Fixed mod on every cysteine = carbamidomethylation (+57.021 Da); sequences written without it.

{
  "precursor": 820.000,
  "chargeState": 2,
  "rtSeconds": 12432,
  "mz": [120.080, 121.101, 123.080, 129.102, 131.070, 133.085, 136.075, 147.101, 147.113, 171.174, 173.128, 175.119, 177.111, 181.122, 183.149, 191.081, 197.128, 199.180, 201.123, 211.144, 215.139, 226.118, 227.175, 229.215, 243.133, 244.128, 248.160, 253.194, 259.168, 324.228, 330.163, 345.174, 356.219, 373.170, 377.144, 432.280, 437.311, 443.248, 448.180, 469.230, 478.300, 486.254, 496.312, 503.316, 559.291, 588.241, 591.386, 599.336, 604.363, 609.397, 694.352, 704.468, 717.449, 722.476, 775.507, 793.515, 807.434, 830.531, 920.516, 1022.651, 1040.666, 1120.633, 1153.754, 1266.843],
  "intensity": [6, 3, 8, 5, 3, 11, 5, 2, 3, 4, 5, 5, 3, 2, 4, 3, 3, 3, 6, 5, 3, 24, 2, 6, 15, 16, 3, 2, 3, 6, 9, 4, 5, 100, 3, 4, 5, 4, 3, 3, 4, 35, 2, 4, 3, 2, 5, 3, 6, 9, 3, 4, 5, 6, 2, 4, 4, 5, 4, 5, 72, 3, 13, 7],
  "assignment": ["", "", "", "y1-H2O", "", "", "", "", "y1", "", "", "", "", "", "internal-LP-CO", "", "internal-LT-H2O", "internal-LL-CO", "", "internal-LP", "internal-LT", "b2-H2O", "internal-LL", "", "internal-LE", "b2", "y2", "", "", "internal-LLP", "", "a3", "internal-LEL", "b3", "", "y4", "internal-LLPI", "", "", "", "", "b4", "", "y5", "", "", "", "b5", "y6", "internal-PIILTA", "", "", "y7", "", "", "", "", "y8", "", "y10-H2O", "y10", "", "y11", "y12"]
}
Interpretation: (carb)-SLELLPIILTALATK, 99%
Modifications: carbamylation on the N-terminus
Formula: C76H135N17O22
Monoisotopic mass: 1637.9968 Da
Cleavages seen: 11 of 14
Protein match: Fanconi anemia group I protein (FANCI, Q9NVI1)
Position in protein: 126-140
Species: Homo sapiens
Observed mass: 1637.985 Da
Order taken from the database: S1-L2, P6-I7, L12-A13

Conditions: The biological source of the sample is Homo sapiens. Conditions of this sample: run type: fraction series; strain: HEK293; material: cells; dose: 1 mg peptide; fraction: 02. The digest was prepared with trypsin. Peptides were fragmented with HCD.